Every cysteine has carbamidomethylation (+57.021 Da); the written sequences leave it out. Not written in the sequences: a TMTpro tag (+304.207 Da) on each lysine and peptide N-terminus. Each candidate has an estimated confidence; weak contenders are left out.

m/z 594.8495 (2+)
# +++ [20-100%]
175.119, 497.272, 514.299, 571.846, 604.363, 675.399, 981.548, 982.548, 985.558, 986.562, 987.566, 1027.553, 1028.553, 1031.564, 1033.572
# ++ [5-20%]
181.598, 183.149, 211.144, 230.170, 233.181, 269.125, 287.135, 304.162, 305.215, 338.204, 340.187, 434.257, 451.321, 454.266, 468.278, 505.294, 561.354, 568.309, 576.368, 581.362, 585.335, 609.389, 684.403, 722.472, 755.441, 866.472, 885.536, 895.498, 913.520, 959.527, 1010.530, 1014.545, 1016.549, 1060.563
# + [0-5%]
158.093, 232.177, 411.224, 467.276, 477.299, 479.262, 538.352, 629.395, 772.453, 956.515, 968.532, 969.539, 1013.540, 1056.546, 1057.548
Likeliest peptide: T(+27.99)AVAPIER (prob. 0.90)
Precursor mass error: +0.8 ppm; Backbone bonds with an ion: 7 of 7; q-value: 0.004; Neutral mass: 1187.684 Da; Order not shown by the fragments: none
Peak labels: y1-NH3+ at 158.093; y1+ at 175.119; y2-NH3+ at 287.135; y2+ at 304.162; cleaved tag at 305.215; int(PIE) at 340.187; int(APIE) at 411.224; b1+ at 434.257; a2+ at 477.299; y4-NH3+ at 497.272; b2+ at 505.294; y4+ at 514.299; y5-NH3+ at 568.309; a3+ at 576.368; y5+ at 585.335; b3+ at 604.363; b4+ at 675.399; y6+ at 684.403; y7+ at 755.441; b5+ at 772.453; b6+ at 885.536

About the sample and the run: Source species: Mus musculus. Conditions of this sample: material: liver; mixed channels: liver from 8 mouse strains (129S1/SvImJ, A/J, C57BL/6J, CAST/EiJ, NOD/ShiLtJ, NZO/HlLtJ, PWK/PhJ, WSB/EiJ). Enzyme: trypsin. Instrument = Orbitrap Eclipse; fragmentation = HCD.